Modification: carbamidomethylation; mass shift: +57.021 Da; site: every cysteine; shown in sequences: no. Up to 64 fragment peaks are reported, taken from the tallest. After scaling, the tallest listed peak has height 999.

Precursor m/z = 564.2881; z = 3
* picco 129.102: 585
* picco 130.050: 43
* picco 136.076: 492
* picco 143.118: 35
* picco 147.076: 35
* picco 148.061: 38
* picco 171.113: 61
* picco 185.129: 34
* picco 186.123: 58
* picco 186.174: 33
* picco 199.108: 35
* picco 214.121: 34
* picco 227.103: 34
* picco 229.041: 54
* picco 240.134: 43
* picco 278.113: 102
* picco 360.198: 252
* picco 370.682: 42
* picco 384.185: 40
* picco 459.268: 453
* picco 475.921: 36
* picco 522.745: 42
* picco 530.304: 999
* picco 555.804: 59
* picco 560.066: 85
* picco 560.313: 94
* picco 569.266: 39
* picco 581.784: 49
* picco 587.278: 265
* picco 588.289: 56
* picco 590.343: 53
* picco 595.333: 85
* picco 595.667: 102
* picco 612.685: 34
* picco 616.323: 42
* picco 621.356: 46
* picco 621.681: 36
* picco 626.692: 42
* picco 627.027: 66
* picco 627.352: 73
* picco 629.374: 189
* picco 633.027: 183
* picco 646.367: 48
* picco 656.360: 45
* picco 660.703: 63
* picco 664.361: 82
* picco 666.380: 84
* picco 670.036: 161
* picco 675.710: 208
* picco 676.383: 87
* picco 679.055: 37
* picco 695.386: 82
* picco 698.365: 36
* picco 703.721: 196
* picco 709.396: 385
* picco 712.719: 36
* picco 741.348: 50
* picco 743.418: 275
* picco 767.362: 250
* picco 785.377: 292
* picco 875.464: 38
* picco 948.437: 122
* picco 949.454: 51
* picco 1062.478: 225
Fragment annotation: 147.076 [y2 +AG] | 360.198 [y4 +GR] | 459.268 [y5 +V] | 530.304 [y6 +A] | 629.374 [y7 +V] | 743.418 [y8 +N] | 587.278 [b6] | 785.377 [b8 +PT] | 948.437 [b9 +Y] | 1062.478 [b10 +N] | 199.108 [b2-NH3] | 384.185 [b4-NH3] | 569.266 [b6-H2O] | 767.362 [b8-H2O] | 522.745 [b10-H2O^2+] | 143.118 [VA-CO internal] | 171.113 [VA internal] | 227.103 [EP internal] | 278.113 [YN internal] | 136.076 [imm Y]
Sequence: KSQGGEPTYNVAVGRAG [almost certain]
Molecular formula: C71H115N23O25
Precursor mass error: -0.6 ppm
Intensity explained: 53%
Bond coverage: 8 of 16
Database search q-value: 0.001
Precursor neutral mass: 1689.842 Da
Cleavage: one end was not made by the enzyme

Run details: The biological source of the sample is Homo sapiens. For digestion, Lys-N was used. Instrument: Orbitrap Eclipse; fragmentation: HCD.